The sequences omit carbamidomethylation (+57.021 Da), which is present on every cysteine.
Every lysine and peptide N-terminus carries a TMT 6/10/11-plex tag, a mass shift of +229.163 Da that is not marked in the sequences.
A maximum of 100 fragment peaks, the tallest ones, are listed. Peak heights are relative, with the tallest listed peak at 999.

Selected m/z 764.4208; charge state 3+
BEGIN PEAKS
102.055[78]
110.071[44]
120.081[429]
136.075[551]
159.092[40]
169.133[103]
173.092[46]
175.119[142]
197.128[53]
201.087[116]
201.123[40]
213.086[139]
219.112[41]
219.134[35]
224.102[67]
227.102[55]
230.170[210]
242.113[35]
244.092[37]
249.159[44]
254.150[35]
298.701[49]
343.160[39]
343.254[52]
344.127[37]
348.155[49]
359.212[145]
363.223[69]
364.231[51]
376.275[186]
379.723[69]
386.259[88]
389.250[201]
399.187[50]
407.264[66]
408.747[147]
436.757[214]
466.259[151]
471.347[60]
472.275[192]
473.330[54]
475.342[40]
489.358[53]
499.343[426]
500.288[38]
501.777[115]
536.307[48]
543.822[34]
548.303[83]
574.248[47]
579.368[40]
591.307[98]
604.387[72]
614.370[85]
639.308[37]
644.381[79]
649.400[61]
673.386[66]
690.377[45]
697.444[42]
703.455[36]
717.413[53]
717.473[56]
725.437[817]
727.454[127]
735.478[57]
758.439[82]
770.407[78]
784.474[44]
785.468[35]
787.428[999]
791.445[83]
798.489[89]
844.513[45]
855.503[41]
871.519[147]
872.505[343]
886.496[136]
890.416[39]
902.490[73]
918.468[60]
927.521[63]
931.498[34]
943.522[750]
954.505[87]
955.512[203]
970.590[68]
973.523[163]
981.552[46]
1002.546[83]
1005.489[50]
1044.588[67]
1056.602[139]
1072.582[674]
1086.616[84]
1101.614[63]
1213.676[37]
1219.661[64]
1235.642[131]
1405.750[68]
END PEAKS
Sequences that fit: {"VGLPEFAEYLGVPVSDTLR": "confident"}
Modifications: only the fixed ones
Chemical formula: C103[13C]4H168N23[15N]O31
Calculated monoisotopic mass: 2290.2412 Da
Precursor mass error: -0.3 ppm
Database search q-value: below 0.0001
From protein: Lysophosphatidylcholine acyltransferase 1 (LPCAT1, A0ABI7VPJ7)
Protein positions: 670-688
Order taken from the database: V1-G2, P4-E5, A7-E8, S15-D16, T17-L18
Peaks accounted for:
102.055 → Imm-E
120.081 → Imm-F
136.075 → Imm-Y
169.133 → VP-28 internal
173.092 → AE-28 internal
175.119 → y1
197.128 → VP internal
201.087 → AE internal
219.112 → FA internal
227.102 → PE internal
230.170 → intact tag
254.150 → GVP internal
348.155 → EFA internal
386.259 → b2
389.250 → y3
399.187 → PVSD internal
471.347 → a3
499.343 → b3
574.248 → PEFAE internal
591.307 → y5
690.377 → y6
697.444 → a5
725.437 → b5
770.407 → y7-17
787.428 → y7
844.513 → a6
872.505 → b6
886.496 → y8
943.522 → y9
1044.588 → a8
1056.602 → y10
1072.582 → b8
1219.661 → y11
1235.642 → b9
1405.750 → b11

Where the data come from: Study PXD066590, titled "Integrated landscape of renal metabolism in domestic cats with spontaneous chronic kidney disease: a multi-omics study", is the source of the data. The analysed material came from Felis catus. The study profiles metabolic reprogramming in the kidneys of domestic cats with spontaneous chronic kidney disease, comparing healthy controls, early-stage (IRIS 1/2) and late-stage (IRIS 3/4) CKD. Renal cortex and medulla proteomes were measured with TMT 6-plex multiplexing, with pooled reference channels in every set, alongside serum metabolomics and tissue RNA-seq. Experimental condition: material: kidney cortex. Digestion of the proteins employed trypsin. Instrument of acquisition: Orbitrap Fusion Lumos.